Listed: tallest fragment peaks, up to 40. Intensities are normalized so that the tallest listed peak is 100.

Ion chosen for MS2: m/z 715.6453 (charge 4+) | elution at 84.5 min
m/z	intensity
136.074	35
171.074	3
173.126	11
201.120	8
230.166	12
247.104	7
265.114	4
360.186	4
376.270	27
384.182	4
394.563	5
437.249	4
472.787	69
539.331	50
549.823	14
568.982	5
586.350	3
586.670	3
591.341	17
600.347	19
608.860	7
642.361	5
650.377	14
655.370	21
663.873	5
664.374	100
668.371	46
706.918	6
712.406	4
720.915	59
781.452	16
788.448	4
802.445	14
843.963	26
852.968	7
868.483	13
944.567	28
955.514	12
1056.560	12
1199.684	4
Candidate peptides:
1. (tmt)-K(tmt)EIDPGTQLYTVTSSLEYK(tmt) - 99%
Mods: a TMT 6/10/11-plex tag on the N-terminus, a TMT 6/10/11-plex tag on K1 and a TMT 6/10/11-plex tag on K19
Precursor mass error: -12.7 ppm
Explained intensity: 90%
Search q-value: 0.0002
Protein: CD166 antigen (Alcam, Q61490)
Organism: Mus musculus
Observed mass: 2858.552 Da
Stretches of unproven order: K1-D4, P5-G6
Fragment ions: 136.07 -> imm Y | 173.13 -> int TV-CO | 201.12 -> int TV | 230.17 -> intact tag | 247.10 -> int YT-H2O | 265.11 -> int YT | 376.27 -> y1 | 384.18 -> int PGTQ | 472.79 -> b4²⁺ | 539.33 -> y2 | 549.82 -> b6²⁺ | 591.34 -> b7-H2O²⁺ | 600.35 -> b7²⁺ | 655.37 -> b8-H2O²⁺ | 664.37 -> b8²⁺ | 668.37 -> y3 | 712.41 -> b9-NH3²⁺ | 720.92 -> b9²⁺ | 781.45 -> y4 | 802.45 -> b10²⁺ | 843.96 -> b11-H2O²⁺ | 852.97 -> b11²⁺ | 868.48 -> y5 | 944.57 -> b4 | 955.51 -> y6 | 1056.56 -> y7 | 1199.68 -> b7

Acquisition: Sampled organism(s): Mus musculus. Conditions of this sample: run type: fraction series; material: striatum; mixed conditions: vehicle + L-dopa and sitagliptin + L-dopa; fraction: fraction 09. The sample was digested using trypsin. Tandem mass spectra were obtained on Orbitrap Exploris 240 by means of HCD fragmentation.